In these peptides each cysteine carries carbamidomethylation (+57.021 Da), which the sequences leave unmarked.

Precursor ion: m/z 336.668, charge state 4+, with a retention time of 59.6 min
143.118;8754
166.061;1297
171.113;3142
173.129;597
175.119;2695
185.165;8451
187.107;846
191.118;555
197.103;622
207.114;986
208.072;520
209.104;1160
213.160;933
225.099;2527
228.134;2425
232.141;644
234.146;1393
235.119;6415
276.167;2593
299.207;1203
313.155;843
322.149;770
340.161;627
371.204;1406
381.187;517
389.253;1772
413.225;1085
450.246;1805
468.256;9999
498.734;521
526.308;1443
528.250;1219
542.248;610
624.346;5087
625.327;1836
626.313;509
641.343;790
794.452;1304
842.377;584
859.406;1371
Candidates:
  FLSHW[+31.9898]DHITR [0.90]
Elemental formula: C61H86N18O17
Bond coverage: 8 of 9
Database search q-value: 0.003
Source protein: Enoyl-CoA hydratase, mitochondrial (Echs1, P14604)
Location: 116-125
Organism: Rattus norvegicus
Precursor neutral mass: 1342.643 Da
Fragment annotation: 175.119 is y1, 276.167 is y2, 389.253 is y3, 526.308 is y4, 641.343 is y5, 859.406 is y6, 498.734 is y7^2, 542.248 is y8^2, 842.377 is y6-NH3

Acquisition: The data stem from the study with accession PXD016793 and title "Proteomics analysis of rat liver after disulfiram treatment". The specimen is from Rattus norvegicus. Sample details: strain: Sprague-Dawley; material: liver; treatment: disulfiram; dose: 100 mg/kg body weight; medium: standard diet; time: 12 weeks. Peptides were generated by digestion with trypsin. These are HCD spectra acquired on Q Exactive.